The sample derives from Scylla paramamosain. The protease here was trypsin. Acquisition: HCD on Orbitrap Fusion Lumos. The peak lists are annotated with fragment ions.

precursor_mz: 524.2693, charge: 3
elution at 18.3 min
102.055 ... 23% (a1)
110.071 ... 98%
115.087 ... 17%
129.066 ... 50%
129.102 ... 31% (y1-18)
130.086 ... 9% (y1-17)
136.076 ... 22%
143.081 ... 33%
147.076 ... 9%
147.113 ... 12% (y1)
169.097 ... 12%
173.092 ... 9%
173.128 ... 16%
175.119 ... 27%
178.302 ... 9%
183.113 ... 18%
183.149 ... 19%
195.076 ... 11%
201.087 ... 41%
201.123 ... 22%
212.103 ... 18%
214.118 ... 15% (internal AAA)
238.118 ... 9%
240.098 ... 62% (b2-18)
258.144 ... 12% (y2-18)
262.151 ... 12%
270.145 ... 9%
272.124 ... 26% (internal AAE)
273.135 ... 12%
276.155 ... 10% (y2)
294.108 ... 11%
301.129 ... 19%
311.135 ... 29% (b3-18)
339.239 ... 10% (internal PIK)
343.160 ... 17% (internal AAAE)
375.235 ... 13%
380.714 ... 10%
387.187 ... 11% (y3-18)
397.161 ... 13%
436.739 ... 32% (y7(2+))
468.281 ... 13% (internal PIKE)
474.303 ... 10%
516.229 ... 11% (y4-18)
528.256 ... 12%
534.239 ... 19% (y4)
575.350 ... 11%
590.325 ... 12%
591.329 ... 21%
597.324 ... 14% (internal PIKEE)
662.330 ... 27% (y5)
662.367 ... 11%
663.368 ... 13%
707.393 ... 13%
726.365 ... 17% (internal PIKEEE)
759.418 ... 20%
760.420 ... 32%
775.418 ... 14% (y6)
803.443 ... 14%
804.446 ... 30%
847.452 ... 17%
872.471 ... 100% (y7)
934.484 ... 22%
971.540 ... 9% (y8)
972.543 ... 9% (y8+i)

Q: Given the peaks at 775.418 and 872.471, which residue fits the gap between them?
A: The separation is 97.053, consistent with proline (P) at residue mass 97.053.

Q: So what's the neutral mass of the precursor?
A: A neutral mass of 1569.786 Da follows from (m/z − 1.00728) × 3.

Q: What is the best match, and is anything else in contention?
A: EQAAAEVPIKEEEK
Match probability: 0.99

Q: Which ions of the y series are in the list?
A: y1, y2, y4, y5, y6, y7 and y8.

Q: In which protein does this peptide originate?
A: NADH dehydrogenase [ubiquinone] iron-sulfur protein 3, mitochondrial (O3P69_004126, A0AAW0UHQ7), residues 238 to 251.

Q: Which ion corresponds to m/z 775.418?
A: The ion y6 accounts for m/z 775.418: the last 6 residues (IKEEEK), charge 1+.

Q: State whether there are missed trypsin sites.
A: 1: after K10.